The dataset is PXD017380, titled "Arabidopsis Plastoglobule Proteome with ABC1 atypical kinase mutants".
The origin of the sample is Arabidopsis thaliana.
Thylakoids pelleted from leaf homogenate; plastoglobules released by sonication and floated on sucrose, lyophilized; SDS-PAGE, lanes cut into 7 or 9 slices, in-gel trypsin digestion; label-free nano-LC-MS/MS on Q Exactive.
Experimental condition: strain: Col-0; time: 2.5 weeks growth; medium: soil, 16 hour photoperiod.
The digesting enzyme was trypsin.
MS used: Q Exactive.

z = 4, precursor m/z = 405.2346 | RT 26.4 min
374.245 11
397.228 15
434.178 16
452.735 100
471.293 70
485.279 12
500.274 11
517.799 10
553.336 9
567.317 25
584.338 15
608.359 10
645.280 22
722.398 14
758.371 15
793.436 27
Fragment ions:
374.245 y3
471.293 y4
608.359 y5
722.398 y6
793.436 y7
397.228 y7 2+
517.799 y9 2+
567.317 y10 2+
485.279 b4
584.338 b5
452.735 y8-NH3 2+
Plausible peptides:
* QKLDVLQANHPNLK, high
Mass error: +5.8 ppm | Cleavages seen: 7 of 13 | Taxon: Arabidopsis thaliana | Neutral mass: 1616.909 Da | Order not fixed by the main ion series: Q1-D4, L6-Q7, N12-K14